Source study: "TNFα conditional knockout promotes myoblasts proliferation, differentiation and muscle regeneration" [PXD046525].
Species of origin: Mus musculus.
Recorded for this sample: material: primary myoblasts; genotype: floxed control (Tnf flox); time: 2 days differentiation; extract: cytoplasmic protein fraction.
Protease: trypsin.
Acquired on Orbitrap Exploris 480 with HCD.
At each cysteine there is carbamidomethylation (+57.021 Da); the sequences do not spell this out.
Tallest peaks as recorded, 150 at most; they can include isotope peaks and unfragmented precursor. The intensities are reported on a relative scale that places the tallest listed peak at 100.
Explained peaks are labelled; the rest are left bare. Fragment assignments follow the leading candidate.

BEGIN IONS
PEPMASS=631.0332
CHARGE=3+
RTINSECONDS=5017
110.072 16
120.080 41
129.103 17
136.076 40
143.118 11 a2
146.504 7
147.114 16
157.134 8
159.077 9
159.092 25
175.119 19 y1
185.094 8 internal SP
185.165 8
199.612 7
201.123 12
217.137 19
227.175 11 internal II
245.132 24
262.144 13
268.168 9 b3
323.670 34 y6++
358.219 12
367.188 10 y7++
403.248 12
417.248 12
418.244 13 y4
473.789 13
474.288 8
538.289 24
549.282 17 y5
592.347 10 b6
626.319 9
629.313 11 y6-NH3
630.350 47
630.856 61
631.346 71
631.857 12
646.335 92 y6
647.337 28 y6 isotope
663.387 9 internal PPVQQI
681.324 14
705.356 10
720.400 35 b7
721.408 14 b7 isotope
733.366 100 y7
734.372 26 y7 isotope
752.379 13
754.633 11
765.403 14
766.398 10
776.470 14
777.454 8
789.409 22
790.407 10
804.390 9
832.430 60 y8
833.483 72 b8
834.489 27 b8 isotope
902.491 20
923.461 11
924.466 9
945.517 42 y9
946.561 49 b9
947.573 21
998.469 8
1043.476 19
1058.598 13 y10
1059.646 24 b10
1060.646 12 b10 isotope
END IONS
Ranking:
- LGPPVQQIILVSPMGVSR | 0.99
Modifications: none
Formula: C85H147N23O23S
Calculated monoisotopic mass: 1890.0761 Da
Bonds covered: 11 of 17
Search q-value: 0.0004
Taxon: Mus musculus
Precursor neutral mass: 1890.078 Da
Termini: one end was not made by the enzyme
Stretches of unproven order: L1-P3, P4-Q6, G15-S17